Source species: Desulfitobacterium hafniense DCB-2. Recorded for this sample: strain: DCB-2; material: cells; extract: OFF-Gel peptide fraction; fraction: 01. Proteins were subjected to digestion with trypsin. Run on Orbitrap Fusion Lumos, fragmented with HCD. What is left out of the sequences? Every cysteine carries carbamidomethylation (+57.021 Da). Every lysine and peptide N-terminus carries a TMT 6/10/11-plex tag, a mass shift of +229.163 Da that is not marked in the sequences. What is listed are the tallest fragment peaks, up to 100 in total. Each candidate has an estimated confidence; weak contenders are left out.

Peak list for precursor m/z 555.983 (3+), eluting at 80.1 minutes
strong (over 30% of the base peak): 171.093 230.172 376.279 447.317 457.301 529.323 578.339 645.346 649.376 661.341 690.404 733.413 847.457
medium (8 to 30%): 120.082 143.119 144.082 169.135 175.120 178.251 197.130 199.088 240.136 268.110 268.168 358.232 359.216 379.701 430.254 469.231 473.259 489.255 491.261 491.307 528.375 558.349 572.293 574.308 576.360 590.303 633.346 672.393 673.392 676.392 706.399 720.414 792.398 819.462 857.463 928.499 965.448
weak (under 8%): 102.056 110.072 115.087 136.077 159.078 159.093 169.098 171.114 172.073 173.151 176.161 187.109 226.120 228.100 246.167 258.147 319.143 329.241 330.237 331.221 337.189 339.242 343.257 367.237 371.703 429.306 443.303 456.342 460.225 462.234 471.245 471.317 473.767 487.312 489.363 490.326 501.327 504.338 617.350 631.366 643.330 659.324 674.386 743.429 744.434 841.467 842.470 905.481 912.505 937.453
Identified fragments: {"376.279": "y1+ +K", "491.307": "y2+ +D", "578.339": "y3+ +S", "649.376": "y4+ +A", "720.414": "y5+ +A", "359.216": "b1+ +E", "430.254": "b2+ +A", "529.323": "b3+ +V", "676.392": "b4+ +F", "733.413": "b5+ +G", "847.457": "b6+ +N", "631.366": "y4-H2O+", "331.221": "a1+", "501.327": "a3+", "819.462": "a6+", "319.143": "internal FGN", "102.056": "immonium E", "120.082": "immonium F", "230.172": "tag ion"}
Putative peptide: EAVFGNVAASDK
P(correct): 0.99
PTMs: only the fixed ones | Calculated monoisotopic mass: 1664.9139 Da | From protein: DEAD/DEAH box helicase domain protein (Dhaf_0631, B8FV51) | Location: 494-505 | Order not fixed by the main ion series: none